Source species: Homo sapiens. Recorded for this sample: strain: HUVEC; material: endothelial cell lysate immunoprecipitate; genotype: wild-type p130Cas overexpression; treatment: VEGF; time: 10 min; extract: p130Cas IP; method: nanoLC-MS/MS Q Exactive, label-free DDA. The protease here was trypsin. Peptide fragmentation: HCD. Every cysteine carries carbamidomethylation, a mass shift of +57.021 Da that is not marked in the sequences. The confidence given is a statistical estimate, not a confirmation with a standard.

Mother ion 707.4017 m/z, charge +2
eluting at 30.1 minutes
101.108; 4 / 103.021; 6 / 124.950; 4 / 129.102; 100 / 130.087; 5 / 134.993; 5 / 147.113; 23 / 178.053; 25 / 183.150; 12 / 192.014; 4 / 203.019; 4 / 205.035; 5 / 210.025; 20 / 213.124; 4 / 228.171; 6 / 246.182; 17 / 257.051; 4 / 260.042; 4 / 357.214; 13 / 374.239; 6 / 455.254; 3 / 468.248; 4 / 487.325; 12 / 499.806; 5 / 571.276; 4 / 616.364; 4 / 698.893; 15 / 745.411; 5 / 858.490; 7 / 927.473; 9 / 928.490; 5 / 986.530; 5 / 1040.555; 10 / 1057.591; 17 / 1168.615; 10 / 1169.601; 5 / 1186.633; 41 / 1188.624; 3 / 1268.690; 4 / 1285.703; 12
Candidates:
  KVEAQLQ[Deamidated]ELQVK, probability 99%
Modified residues: deamidation on Q7 | Error: +1.0 ppm | Backbone bonds with an ion: 10 of 11 | Taxon: Homo sapiens | Stretches of unproven order: A4-Q5
Fragment matches: y1+ = 147.113, y2+ = 246.182, y3+ = 374.239, y4+ = 487.325, y5+ = 616.364, y6+ = 745.411, y7+ = 858.490, y9+ = 1057.591, y10+ = 1186.633, y11+ = 1285.703, b2+ = 228.171, b3+ = 357.214, b8+ = 927.473, b9+ = 1040.555, b10+ = 1168.615, y1-H2O+ = 129.102, y1-NH3+ = 130.087, y10-NH3+ = 1169.601, a1+ = 101.108, precursor-NH3++ = 698.893